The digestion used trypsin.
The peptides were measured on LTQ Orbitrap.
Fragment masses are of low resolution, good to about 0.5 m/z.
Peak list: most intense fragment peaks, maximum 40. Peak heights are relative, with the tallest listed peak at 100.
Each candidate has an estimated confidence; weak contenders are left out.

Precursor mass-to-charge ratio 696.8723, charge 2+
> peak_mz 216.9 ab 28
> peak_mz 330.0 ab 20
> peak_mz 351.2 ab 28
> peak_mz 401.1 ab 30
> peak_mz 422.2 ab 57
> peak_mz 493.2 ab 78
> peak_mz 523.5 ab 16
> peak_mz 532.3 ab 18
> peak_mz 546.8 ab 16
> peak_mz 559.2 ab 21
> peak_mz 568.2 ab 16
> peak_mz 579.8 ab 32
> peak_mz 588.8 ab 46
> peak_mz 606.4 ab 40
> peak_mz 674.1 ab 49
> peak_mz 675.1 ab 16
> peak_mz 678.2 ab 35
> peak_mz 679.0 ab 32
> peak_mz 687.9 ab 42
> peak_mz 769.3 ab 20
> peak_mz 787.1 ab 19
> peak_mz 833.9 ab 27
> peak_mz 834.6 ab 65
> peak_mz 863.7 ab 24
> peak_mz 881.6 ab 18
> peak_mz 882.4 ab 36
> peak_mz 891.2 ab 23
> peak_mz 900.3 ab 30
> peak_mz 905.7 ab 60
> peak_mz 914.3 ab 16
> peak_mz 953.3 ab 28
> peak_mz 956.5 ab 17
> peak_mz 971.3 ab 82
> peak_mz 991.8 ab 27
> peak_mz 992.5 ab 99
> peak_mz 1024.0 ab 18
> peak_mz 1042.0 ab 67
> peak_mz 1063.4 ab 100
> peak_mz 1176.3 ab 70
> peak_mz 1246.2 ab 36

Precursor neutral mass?
With 1.00728 as the proton mass, (m/z − 1.00728) × 2 = 1391.730 Da.

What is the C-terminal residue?
Lysine [K].

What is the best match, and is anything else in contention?
SELASADLIAAGFK (99%)

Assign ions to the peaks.
m/z 1063.4: y11
m/z 992.5: y10
m/z 971.3: b10
m/z 493.2: y5
m/z 1176.3: y12
m/z 834.6: y8
m/z 422.2: y4
m/z 674.1: b7
m/z 588.8: y12 2+
m/z 687.9: precursor-H2O 2+
m/z 606.4: y6
m/z 882.4: b9-H2O
m/z 401.1: b4
m/z 900.3: b9
m/z 216.9: b2
m/z 953.3: b10-H2O
m/z 351.2: y3
m/z 559.2: b6
m/z 769.3: b8-H2O
m/z 330.0: b3
m/z 787.1: b8
m/z 532.3: y11 2+
m/z 675.1: b7 iso1

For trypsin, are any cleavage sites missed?
Missed sites: 0.